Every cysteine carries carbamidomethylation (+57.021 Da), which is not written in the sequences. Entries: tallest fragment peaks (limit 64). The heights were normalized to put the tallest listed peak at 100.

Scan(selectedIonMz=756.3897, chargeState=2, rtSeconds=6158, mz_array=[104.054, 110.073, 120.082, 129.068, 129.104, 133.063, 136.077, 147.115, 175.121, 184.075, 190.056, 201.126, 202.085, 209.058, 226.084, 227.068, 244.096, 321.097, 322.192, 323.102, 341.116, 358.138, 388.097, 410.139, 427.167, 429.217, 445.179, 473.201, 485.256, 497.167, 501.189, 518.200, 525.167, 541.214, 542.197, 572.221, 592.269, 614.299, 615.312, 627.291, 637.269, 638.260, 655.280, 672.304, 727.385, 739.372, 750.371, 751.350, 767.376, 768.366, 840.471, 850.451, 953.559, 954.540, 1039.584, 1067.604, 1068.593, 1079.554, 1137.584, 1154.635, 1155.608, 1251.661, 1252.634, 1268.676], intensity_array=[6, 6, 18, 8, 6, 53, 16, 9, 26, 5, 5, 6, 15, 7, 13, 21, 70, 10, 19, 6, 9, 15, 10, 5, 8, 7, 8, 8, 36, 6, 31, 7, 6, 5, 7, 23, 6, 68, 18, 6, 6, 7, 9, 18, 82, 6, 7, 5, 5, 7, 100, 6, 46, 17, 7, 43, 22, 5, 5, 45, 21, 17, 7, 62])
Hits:
1. DQNSNLLIEYFR	99%
Mods: none; Calculated monoisotopic mass: 1510.7416 Da; Precursor error: +15.4 ppm; Backbone bonds with an ion: 10 of 11; Cleavage: one end was not made by the enzyme
Fragment ions:
y6: 840.471
y5: 727.385
b2: 244.096
y4: 614.299
y10: 1268.676
y7: 953.559
y9: 1154.635
y8: 1067.604
y3: 485.256
y1: 175.121
b2-NH3: 227.068
y2: 322.192
immonium F: 120.082
b6: 672.304
y10-NH3: 1251.661
immonium Y: 136.077
internal NS: 202.085
b3: 358.138
b2-H2O: 226.084
b3-NH3: 341.116
b6-NH3: 655.280
b4-H2O: 427.167
internal NSNL: 429.217
b7-NH3: 768.366
internal NS-H2O: 184.075
b7-H2O: 767.376

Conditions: The sample is from Homo sapiens. The sample: strain: HK-2; material: cells. The protease used was trypsin. Data were collected with HCD fragmentation on Q Exactive.